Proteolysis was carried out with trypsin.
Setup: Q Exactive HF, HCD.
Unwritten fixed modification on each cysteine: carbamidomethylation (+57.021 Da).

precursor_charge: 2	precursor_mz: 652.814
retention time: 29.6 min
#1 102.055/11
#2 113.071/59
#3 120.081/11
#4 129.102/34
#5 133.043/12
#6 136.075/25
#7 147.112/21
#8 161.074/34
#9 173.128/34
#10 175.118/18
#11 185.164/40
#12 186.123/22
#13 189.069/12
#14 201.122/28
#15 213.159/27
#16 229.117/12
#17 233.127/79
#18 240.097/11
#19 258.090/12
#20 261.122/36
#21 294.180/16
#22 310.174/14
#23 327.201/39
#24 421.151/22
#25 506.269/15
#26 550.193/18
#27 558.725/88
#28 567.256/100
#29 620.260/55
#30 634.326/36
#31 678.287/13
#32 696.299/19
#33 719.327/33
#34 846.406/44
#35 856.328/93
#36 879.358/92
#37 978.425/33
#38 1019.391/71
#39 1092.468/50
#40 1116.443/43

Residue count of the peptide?
It has 12 residues.

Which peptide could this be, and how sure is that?
1. VLNVCVGESGDR 99%

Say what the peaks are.
102.06 is imm(E), 133.04 is imm(C(cam)), 175.12 is y1, 185.16 is a2, 213.16 is b2, 310.17 is b3-NH3, 327.20 is b3, 620.26 is y6, 719.33 is y7, 879.36 is y8, 978.43 is y9, 1092.47 is y10

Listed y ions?
y1, y6, y7, y8, y9 and y10.

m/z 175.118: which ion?
The peak at m/z 175.118 is the ion y1, which here means the last residue (R), charge 1+.